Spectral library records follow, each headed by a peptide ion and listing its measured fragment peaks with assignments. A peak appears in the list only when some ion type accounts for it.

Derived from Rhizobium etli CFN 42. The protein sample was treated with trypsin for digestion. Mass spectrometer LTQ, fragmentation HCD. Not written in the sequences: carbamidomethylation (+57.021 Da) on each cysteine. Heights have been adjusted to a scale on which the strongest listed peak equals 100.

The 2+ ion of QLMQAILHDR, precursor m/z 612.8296
110.072 9 H immonium
175.119 78 y1
214.155 55 a2
224.140 24 b2-H2O
225.124 7 b2-NH3
242.150 30 b2
260.107 12 int. MQ
290.147 14 y2
356.164 14 b3-NH3
373.191 18 b3
418.227 10 y7-NH3²⁺
427.206 32 y3
484.224 19 b4-NH3
492.260 16 y8²⁺
540.290 57 y4
555.260 26 b5-NH3
603.826 74 parent-H2O²⁺
604.323 76 parent-NH3²⁺
653.375 38 y5
724.412 59 y6
835.443 12 y7-NH3
852.470 51 y7
983.511 100 y8
1096.596 8 y9
P(correct): 99%

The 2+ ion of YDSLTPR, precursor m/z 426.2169
136.076 100 Y immonium
158.093 4 y1-NH3
173.129 6 int. SL-CO
175.119 31 y1
183.113 5 int. SL-H2O
201.124 3 int. SL
215.140 3 int. LT
251.103 23 a2
255.146 17 y2-NH3
272.172 14 y2
278.166 3 y5-H2O²⁺
279.098 20 b2
348.120 5 b3-H2O
356.192 3 y3-NH3
366.129 4 b3
373.220 20 y3
486.304 10 y4
555.327 5 y5-H2O
573.337 80 y5
670.353 13 y6-H2O
688.363 52 y6
P(correct): 99%

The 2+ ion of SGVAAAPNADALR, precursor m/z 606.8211
143.082 3 int. AA
169.098 2 int. AP
175.119 10 y1
214.119 2 int. AAA
228.135 3 int. GVA
242.151 3 int. VAA
244.130 21 b3
287.173 3 a4
297.157 4 b4-H2O
315.167 11 b4
358.210 8 a5
359.240 7 y3
368.194 7 b5-H2O
378.704 12 y7²⁺
386.204 13 b5
414.224 3 y8²⁺
429.247 6 a6
439.231 7 b6-H2O
457.242 7 b6
474.268 2 y4
598.308 9 parent-NH3²⁺
659.350 3 y6
739.374 3 b9
756.401 100 y7
827.439 42 y8
898.476 37 y9
969.514 30 y10
P(correct): 99%